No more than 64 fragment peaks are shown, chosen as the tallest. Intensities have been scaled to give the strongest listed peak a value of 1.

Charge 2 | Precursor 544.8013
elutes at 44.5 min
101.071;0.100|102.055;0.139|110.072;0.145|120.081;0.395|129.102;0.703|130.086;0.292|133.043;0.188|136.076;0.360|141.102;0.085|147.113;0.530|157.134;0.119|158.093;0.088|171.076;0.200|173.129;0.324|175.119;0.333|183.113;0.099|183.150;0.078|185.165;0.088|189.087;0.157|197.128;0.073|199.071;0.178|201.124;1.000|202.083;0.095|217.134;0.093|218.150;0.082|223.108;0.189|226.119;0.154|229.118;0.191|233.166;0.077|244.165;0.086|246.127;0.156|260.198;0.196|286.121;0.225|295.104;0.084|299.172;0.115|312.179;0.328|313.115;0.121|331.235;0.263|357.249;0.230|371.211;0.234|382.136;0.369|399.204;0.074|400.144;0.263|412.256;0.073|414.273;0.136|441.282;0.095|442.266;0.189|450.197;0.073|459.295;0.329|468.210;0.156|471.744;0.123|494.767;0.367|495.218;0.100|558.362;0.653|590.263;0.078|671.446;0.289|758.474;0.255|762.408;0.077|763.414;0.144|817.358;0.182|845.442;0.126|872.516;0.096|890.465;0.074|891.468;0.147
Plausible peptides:
- ESNSLVQALK 99%
Modifications: none
Elemental formula: C46H81N13O17
Calculated monoisotopic mass: 1087.5873 Da
Error: +0.7 ppm
Intensity explained: 39%
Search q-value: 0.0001
From protein: Kinesin-like protein KIF20B (Kif20b, Q80WE4)
Protein positions: 740-749
Precursor neutral mass: 1087.588 Da
Explained peaks: y(1) = 147.11, y(2) = 260.20, y(3) = 331.24, y(4) = 459.30, y(5) = 558.36, y(6) = 671.45, y(7) = 758.47, y(8) = 872.52, y(1)-H2O = 129.10, y(1)-NH3 = 130.09, y(4)-H2O = 441.28, y(4)-NH3 = 442.27, b(2)-H2O = 199.07, b(3)-H2O = 313.12, b(4)-H2O = 400.14, a(1) = 102.06, a(2) = 189.09, int(VQA) = 299.17, int(LVQA) = 412.26, imm(Q) = 101.07

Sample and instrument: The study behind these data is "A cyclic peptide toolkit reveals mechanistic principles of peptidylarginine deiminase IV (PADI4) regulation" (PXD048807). Organism: Mus musculus. Conditions of this sample: strain: E14 mouse embryonic stem cells; material: cell lysate; genotype: stable expression of human PADI4; extract: cyclic peptide pull-down. Peptides were produced with trypsin as the protease. Instrument and fragmentation method: Q Exactive, HCD.